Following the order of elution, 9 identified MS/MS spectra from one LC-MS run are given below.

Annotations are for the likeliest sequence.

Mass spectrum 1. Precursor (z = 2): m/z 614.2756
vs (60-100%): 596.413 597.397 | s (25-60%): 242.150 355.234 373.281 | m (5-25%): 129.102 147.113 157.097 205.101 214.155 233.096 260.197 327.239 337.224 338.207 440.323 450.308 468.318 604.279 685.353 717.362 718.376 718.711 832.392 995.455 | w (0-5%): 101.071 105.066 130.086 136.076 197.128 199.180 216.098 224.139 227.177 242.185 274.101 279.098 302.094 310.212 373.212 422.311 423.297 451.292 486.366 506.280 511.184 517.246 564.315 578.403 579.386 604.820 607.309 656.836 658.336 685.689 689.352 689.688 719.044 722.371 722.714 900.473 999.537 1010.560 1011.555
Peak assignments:
y4 517.246
y5 +S 604.279
y6 +I 717.362
y7 +D 832.392
y8 +Y 995.455
b2 +TM 233.096
b4 +YD 511.184
a2 205.101
immonium Y 136.076
Sequence: TMYDISNNNR
Certainty: 0.90
Molecular formula: C49H78N16O19S | From protein: Peptidase S11 D-alanyl-D-alanine carboxypeptidase 1 (Amuc_1480, B2UL29)
Further peaks fit a co-eluting peptide: VKVEIVGEPEK, 2+, precursor 613.85. Ions: y1 147.113, b3 327.239, y6 658.336, y8 900.473, y9 999.537

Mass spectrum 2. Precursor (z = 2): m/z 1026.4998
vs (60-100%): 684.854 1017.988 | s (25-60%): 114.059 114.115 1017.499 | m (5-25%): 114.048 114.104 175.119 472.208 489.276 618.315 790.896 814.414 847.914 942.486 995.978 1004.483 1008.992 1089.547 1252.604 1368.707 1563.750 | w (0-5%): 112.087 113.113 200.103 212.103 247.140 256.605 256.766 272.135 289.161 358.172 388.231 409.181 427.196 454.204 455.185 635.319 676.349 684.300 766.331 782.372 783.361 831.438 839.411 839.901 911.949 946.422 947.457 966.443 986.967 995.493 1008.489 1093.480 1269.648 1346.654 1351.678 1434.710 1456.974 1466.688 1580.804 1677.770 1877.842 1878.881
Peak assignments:
y1 +R 175.119
y2 +N 289.161
y3 +V 388.231
y4 +T 489.276
y5 +E 618.315
y7 +GR 831.438
y10 +YFQ 1269.648
y10^2+ 635.319
y11 +V 1368.707
y11^2+ 684.854
y13 +PD 1580.804
y13^2+ 790.896
y14^2+ +N 847.914
y15^2+ +Q 911.949
y16^2+ +A 947.457
b4 358.172
b5 +N 472.208
b7 +PD 684.300
b8 +V 783.361
b9 +Y 946.422
b10 +F 1093.480
b14 1563.750
b14^2+ 782.372
b17 +TVN 1877.842
y2-17 272.135
y7-17 814.414
y8-17 942.486
y9-17 1089.547
y10-17 1252.604
y11-17 1351.678
y11-17^2+ 676.349
y12-17 1466.688
y14-17 1677.770
y14-17^2+ 839.411
b3-18 212.103
b5-18 454.204
b5-17 455.185
b8-17 766.331
prec-18^2+ 1017.499
prec-17^2+ 1017.988
int AQ 200.103
immonium R-17 112.087
Sequence: GTAQNPDVYFQGRETVNR
Certainty: 0.99
Molecular formula: C87H134N28O30 | From protein: Pyruvate flavodoxin/ferredoxin oxidoreductase domain protein (Amuc_0799, B2UQ98)

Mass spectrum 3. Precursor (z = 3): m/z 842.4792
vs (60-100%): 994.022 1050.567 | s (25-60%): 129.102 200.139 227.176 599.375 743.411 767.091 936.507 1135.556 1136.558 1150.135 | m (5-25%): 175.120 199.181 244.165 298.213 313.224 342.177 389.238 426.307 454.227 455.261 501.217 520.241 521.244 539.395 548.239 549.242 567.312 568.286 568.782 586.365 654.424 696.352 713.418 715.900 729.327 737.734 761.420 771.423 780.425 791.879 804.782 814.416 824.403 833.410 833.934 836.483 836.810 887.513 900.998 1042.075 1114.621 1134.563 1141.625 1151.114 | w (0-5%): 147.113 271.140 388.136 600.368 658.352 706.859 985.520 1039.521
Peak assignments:
y1 +R 175.120
y7 887.513
y9^2+ +RK 586.365
y12^2+ +SGD 715.900
y13^2+ +E 780.425
y15^2+ +QL 900.998
y16^2+ +A 936.507
y17^2+ +D 994.022
y18^2+ +I 1050.567
y19^2+ +K 1114.621
y19^3+ 743.411
y20^2+ +A 1150.135
y20^3+ 767.091
y21^3+ +L 804.782
b2 +LL 227.176
b3 +A 298.213
b4 +K 426.307
b5 +I 539.395
b6 +D 654.424
y13-18^2+ 771.423
y17-17^2+ 985.520
y20-17^2+ 1141.625
a2 199.181
prec-18^3+ 836.483
prec-17^3+ 836.810
int AK 200.139
int LAK 313.224
Sequence: LLAKIDAQLESGDRKPIKTWSR
Certainty: 0.99
Molecular formula: C112H189N33O33 | From protein: Small ribosomal subunit protein uS19 (rpsS, B2UMT6)

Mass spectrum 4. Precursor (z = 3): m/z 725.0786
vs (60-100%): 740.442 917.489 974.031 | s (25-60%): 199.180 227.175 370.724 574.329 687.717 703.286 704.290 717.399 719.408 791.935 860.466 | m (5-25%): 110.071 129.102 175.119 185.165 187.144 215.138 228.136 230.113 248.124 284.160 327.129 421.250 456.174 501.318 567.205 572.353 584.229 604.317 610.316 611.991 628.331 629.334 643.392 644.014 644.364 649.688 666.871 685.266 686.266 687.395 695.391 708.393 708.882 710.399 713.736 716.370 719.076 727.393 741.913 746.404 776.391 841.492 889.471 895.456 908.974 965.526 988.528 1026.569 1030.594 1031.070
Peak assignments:
y1 +R 175.119
y4 +VIN 501.318
y5 +A 572.353
y6 +A 643.392
y7 +P 740.442
y7^2+ 370.724
y8 +T 841.492
y8^2+ 421.250
y10 +GQ 1026.569
y15^2+ 791.935
y16^2+ +H 860.466
y17^2+ +N 917.489
y17^3+ 611.991
y18^2+ +L 974.031
y18^3+ 649.688
b2 +IL 227.175
b10^2+ 574.329
b12^2+ +GQ 666.871
b13^2+ +T 717.399
y17-17^2+ 908.974
y18-17^2+ 965.526
b13-18^2+ 708.393
b13-17^2+ 708.882
a2 199.180
prec-18^3+ 719.076
prec-17^3+ 719.408
int LN 228.136
int QT 230.113
immonium H 110.071
Sequence: ILLNHTARLDGQTPAAVINR
Certainty: 0.99
Molecular formula: C94H161N31O28 | From protein: ATPase associated with various cellular activities AAA_3 (Amuc_1170, B2URB0)

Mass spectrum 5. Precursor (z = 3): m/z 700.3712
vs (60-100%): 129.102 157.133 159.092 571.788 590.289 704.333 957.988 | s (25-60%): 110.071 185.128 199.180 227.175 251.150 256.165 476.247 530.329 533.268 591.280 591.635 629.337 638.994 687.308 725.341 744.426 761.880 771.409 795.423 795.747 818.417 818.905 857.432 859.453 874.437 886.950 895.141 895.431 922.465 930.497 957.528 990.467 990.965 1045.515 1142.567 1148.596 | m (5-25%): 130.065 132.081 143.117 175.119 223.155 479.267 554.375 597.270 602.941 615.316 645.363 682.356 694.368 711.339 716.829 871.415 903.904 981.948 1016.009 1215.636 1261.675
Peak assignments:
y1 +R 175.119
y4 +ELI 530.329
y5 +D 645.363
y6 +V 744.426
y7 +D 859.453
y8 +A 930.497
y9 +D 1045.515
y10 +P 1142.567
y10^2+ 571.788
y13^2+ +KDH 761.880
y14^2+ +L 818.417
y15^2+ +H 886.950
y16^2+ +A 922.465
y16^3+ 615.316
y17^2+ +A 957.988
y17^3+ 638.994
b2 +AI 185.128
b3 +A 256.165
b9 957.528
b9^2+ 479.267
a2 157.133
prec-18^3+ 694.368
immonium H 110.071
Sequence: AIAAHLKDHPDADVDELIR
Certainty: 0.99
Molecular formula: C91H147N27O30 | From protein: Holliday junction branch migration complex subunit RuvA (ruvA, B2UKW6)
Further peaks fit a co-eluting peptide: WGGSEKGHVNYPHWSTVGLNGGGGGTGK, 4+, precursor 699.84. Ions: y6 476.247, y7 533.268, y8 590.289, y9 704.333, y11 874.437

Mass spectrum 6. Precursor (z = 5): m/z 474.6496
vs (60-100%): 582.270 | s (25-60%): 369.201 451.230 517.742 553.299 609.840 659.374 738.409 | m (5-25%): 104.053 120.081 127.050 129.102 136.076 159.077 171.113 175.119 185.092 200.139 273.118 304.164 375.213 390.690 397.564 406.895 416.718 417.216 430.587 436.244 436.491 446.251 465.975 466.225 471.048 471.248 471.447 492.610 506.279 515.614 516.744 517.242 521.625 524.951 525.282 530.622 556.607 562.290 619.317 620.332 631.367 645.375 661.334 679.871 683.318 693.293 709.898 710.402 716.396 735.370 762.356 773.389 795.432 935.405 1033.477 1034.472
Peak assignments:
y1 +R 175.119
y2 +E 304.164
y3 +F 451.230
y4 +M 582.270
y5 +T 683.318
y6^2+ +P 390.690
b3 +RFA 375.213
b4 +A 446.251
b9^2+ 553.299
b10^2+ +L 609.840
b10^3+ 406.895
b11^2+ +V 659.374
b12^2+ +T 709.898
b13^2+ +G 738.409
b13^3+ 492.610
b14^2+ +N 795.432
b14^3+ 530.622
y6-18 762.356
y9-18 1034.472
y9-18^2+ 517.742
prec-18^5+ 471.048
prec-17^5+ 471.248
int TG 159.077
int TGN 273.118
immonium M 104.053
immonium F 120.081
immonium Y 136.076
prec-17^5+ M+1 471.447
b12^2+ M+1 710.402
Sequence: RFAAYKRPDLVTGNPTMFER
Certainty: 0.99
Molecular formula: C106H165N31O29S | From protein: Alpha-glucan phosphorylase (Amuc_0235, B2UMC9)

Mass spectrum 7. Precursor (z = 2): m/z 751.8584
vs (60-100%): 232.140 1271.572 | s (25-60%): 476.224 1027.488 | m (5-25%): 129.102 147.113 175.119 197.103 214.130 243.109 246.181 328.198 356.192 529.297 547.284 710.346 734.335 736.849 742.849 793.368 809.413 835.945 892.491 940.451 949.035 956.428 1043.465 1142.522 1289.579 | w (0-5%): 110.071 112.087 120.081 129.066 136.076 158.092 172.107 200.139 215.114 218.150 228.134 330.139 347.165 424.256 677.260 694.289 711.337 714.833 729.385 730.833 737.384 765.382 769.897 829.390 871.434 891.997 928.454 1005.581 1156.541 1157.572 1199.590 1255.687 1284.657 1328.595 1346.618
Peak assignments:
y1 +R 175.119
y2 +G 232.140
y3 +D 347.165
y5 +SL 547.284
y6 +Y 710.346
y7 +V 809.413
y8 +M 940.451
y9 +S 1027.488
y10 +D 1142.522
y11 +F 1289.579
b2 +GR 214.130
b4 +FD 476.224
b7 +SMV 793.368
b8 +Y 956.428
b9 +S 1043.465
b10 +L 1156.541
b11 +D 1271.572
b12 +G 1328.595
y1-17 158.092
y2-17 215.114
y3-17 330.139
y12-17^2+ 714.833
b2-17 197.103
prec-18^2+ 742.849
immonium R-17 112.087
immonium F 120.081
immonium Y 136.076
Sequence: GRFDSMVYSLDGR
Certainty: 0.99
Molecular formula: C64H99N19O21S | From protein: NAD kinase (nadK, B2UQM1)

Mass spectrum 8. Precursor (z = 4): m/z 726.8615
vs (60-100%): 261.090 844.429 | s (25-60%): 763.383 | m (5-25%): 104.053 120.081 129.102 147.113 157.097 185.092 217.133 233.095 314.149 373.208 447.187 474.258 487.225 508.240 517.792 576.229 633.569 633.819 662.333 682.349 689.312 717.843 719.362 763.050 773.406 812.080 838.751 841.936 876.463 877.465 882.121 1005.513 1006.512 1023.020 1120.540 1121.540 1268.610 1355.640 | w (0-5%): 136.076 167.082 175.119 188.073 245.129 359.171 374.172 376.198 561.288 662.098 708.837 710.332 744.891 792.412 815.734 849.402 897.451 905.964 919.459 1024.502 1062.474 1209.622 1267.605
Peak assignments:
y1 +R 175.119
y8^2+ 517.792
y12^2+ 744.891
y13^2+ +G 773.406
y14^2+ +H 841.936
y15^2+ +Q 905.964
y17^2+ +PH 1023.020
y17^3+ 682.349
y19^3+ +NQ 763.050
y20^3+ +F 812.080
y21^3+ +P 844.429
y21^4+ 633.569
y22^3+ +I 882.121
b2 +ME 261.090
b3 +I 374.172
b12^2+ 708.837
y15-17^2+ 897.451
a2 233.095
int PF-28 217.133
int PF 245.129
int PFN 359.171
immonium M 104.053
immonium F 120.081
immonium Y 136.076
y21^4+ M+1 633.819
Sequence: MEIPFNQPHQHGPELDYIRDAIQR
Certainty: 0.90
Molecular formula: C128H194N38O38S | From protein: TDP-4-keto-6-deoxy-D-glucose transaminase (Amuc_0501, B2UNW9)

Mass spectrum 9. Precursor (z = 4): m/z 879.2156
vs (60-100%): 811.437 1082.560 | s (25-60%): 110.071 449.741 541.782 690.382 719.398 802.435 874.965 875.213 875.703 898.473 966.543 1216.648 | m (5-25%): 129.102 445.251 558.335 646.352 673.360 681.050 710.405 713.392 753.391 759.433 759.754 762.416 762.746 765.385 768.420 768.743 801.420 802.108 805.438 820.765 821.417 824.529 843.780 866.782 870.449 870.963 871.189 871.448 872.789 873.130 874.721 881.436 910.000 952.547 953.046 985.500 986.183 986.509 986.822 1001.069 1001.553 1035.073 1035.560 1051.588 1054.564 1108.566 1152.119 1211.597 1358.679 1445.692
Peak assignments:
y5 445.251
y6 +I 558.335
y7 +D 673.360
y8 +Q 801.420
y9 +P 898.473
y9^2+ 449.741
y10 +S 985.500
y11 +P 1082.560
y11^2+ 541.782
y12 +E 1211.597
y13 +F 1358.679
y14 +S 1445.692
y23^3+ 820.765
b11 1054.564
b18^2+ 910.000
b19^2+ +L 966.543
b20^2+ +H 1035.073
b20^3+ 690.382
b21^3+ +S 719.398
b22^2+ +F 1152.119
b22^3+ 768.420
b23^2+ +E 1216.648
b23^3+ 811.437
b24^3+ +P 843.780
b25^3+ +S 872.789
b28^3+ +PQD 986.183
y9-17 881.436
y21-18^2+ 1108.566
b14-17^2+ 710.405
prec-18^4+ 874.721
prec-17^4+ 874.965
immonium H 110.071
b25^3+ M+1 873.130
prec-17^4+ M+1 875.213
b28^3+ M+1 986.509
Sequence: AIGGSRVQVADLLRPNGNLHSFEPSPQDIAAAGR
Certainty: 0.90
Molecular formula: C151H245N49O48 | From protein: Periplasmic solute binding protein (Amuc_0053, B2ULB0)

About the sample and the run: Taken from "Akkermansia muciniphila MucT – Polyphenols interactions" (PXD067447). Source organism: Akkermansia muciniphila ATCC BAA-835. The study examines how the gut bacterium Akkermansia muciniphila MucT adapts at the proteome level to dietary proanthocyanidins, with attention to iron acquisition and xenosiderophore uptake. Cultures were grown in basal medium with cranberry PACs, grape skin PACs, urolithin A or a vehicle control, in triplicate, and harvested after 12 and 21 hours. Sample conditions: strain: MucT (ATCC BAA-835); material: cells; medium: basal medium; treatment: vehicle control; time: 12 h. The proteins underwent trypsin digestion. Data were collected with HCD fragmentation on Orbitrap Exploris 480.